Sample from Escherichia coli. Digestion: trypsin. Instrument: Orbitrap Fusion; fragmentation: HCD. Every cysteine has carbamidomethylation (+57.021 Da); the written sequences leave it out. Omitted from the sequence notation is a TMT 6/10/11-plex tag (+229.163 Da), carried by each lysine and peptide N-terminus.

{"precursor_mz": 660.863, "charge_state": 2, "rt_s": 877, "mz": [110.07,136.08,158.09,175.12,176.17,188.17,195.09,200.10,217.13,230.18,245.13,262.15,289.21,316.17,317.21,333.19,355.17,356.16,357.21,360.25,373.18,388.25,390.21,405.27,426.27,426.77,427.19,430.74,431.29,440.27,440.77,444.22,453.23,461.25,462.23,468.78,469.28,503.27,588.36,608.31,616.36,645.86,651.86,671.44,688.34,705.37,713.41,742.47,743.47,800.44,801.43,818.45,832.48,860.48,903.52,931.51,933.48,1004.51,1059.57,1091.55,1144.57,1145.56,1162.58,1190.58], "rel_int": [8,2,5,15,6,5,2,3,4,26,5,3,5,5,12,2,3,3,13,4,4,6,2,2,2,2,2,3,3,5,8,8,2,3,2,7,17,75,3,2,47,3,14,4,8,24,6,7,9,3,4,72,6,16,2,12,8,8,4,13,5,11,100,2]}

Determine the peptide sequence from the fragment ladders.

Precursor neutral mass is 1319.711 Da (m/z 660.863, charge state 2+).

Stepping through the y ions from the C-terminus, beginning from water plus a proton (19.018):
y1 175.12: +156.10 = R
y2 262.15: +87.03 = S
y3 390.21: +128.06 = Q
y4 461.25: +71.04 = A
y5 608.31: +147.06 = F
y6 705.37: +97.06 = P
y7 818.45: +113.08 = L/I
y8 933.48: +115.03 = D
y9 1004.51: +71.03 = A
Step from the final y ion to the whole peptide (MH+): 316.21 = S with the terminal +229.16

The b-ion series, read from the N-terminus, with a start of 1.007 (one proton):
b? 616.36: +615.35 = an unresolved gap
b? 713.41: +97.05 = P
b? 860.48: +147.07 = F
b? 931.51: +71.03 = A
b? 1059.57: +128.06 = Q
Beyond the last b ion, up to the whole peptide (MH+, less water): 243.14 = a gap that could be R + S

Peptide: SADLPFAQSR | calculated mass: 1319.704 Da. Telling L from I takes more than these masses.

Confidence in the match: 0.99
Fragment matches:
ion	m/z
y1-NH3	158.09
y1	175.12
int. AQ	200.10
y2-NH3	245.13
y2	262.15
int. PFA	316.17
y3-NH3	373.18
y3	390.21
y4-NH3	444.22
y4	461.25
y5	608.31
b4	616.36
p-H2O++	651.86
y6-NH3	688.34
y6	705.37
b5	713.41
y7-H2O	800.44
y7-NH3	801.43
y7	818.45
a6	832.48
b6	860.48
a7	903.52
b7	931.51
y8	933.48
y9	1004.51
b8	1059.57